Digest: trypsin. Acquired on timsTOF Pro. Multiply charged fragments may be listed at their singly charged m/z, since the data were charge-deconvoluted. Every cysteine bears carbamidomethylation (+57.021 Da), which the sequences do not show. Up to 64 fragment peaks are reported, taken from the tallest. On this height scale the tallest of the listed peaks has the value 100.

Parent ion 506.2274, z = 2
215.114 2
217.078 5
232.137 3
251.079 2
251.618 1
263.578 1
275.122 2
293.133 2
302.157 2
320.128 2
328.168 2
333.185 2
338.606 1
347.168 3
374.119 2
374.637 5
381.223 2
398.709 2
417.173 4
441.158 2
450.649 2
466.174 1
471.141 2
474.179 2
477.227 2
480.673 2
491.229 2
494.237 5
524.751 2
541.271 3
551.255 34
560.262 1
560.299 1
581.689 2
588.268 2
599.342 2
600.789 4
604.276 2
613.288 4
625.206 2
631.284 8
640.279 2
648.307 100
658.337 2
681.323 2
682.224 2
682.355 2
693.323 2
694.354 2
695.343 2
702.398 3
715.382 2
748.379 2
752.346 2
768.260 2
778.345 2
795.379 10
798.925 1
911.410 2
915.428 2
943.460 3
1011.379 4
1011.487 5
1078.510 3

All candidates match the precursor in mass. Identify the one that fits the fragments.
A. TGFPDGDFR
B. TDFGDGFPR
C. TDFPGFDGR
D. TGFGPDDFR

The peptide is TDFPGFDGR (C). b and y ions matched in the spectrum: 1 for A, 3 for B, 7 for C and 0 for D.

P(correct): 99%
Assigned peaks:
| m/z | ion |
|---|---|
| 648.307 | y6 |
| 551.255 | y5 |
| 795.379 | y7 |
| 631.284 | y6-NH3 |
| 494.237 | y4 |
| 217.078 | b2 |
| 417.173 | int DFPG |
| 232.137 | y2 |
| 347.168 | y3 |
| 215.114 | y2-NH3 |
| 778.345 | y7-NH3 |